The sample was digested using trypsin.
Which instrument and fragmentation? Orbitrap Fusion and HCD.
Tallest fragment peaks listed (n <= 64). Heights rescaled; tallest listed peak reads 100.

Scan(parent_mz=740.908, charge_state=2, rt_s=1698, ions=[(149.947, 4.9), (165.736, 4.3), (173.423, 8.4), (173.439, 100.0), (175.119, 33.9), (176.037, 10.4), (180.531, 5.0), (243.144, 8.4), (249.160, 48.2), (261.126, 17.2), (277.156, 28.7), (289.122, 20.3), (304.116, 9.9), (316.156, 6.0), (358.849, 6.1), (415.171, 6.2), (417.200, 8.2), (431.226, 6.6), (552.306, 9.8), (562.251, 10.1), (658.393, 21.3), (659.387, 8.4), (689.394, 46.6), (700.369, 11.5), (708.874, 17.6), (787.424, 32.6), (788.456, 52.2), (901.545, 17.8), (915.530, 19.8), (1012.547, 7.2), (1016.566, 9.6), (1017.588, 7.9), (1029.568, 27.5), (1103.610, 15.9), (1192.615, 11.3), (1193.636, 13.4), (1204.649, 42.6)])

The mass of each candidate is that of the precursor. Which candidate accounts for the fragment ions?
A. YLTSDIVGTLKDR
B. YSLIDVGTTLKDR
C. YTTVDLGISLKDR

YLTSDIVGTLKDR, option A. Matches among the b and y ions: 9 for A, 1 for B and 4 for C.

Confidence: 0.90
Explained peaks:
  788.456 y_7
  249.160 a_2
  689.394 y_6
  1204.649 y_11
  175.119 y_1
  277.156 b_2
  901.545 y_8
  1103.610 y_10
  562.251 b_5-H2O
  304.116 internal TSD
  552.306 y_10++
  1016.566 y_9
  417.200 internal LTSD